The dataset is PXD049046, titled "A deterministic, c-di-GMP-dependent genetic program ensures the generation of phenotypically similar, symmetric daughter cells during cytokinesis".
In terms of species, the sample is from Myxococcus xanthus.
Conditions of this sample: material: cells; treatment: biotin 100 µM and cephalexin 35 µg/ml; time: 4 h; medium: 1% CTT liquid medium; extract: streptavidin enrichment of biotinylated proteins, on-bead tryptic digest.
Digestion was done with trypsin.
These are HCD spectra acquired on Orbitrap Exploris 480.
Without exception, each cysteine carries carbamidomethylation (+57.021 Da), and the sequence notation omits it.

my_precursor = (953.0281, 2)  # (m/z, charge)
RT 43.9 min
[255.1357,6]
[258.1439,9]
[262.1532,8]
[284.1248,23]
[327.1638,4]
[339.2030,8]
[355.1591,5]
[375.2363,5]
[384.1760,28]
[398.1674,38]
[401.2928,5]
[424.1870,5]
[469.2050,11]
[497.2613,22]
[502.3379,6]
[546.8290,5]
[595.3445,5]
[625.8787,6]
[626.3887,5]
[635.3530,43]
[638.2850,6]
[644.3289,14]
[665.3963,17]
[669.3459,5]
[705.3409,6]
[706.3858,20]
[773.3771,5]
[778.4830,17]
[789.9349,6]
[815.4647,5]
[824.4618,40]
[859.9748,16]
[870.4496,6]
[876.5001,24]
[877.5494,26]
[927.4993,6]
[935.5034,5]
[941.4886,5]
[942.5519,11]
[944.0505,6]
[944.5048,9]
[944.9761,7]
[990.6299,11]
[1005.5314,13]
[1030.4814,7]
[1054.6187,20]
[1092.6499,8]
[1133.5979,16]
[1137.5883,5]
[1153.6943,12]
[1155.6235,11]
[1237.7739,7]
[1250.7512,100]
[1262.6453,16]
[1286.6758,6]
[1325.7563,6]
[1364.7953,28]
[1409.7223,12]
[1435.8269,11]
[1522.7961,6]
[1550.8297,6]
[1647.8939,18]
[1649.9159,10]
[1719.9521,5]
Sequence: SVAPDANPYLVLYTLLR (almost certain, 99%)
Modifications: none
Chemical formula: C89H141N21O25
Calculated monoisotopic mass: 1904.0407 Da
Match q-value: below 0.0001
Protein's organism: Myxococcus xanthus
Order taken from the database: S1-V2, L15-R17
Annotation:
258.14: b3
284.12: int. APD
355.16: int. APDA
398.17: int. PDAN
401.29: y3
502.34: y4
625.88: y10^2
638.29: b7-NH3
665.40: y5
778.48: y6
815.46: y14-H2O^2
824.46: y14^2
859.97: y15^2
877.55: y7
944.50: precursor-NH3^2
990.63: y8
1153.69: y9
1250.75: y10
1364.80: y11
1435.83: y12
1550.83: y13
1647.89: y14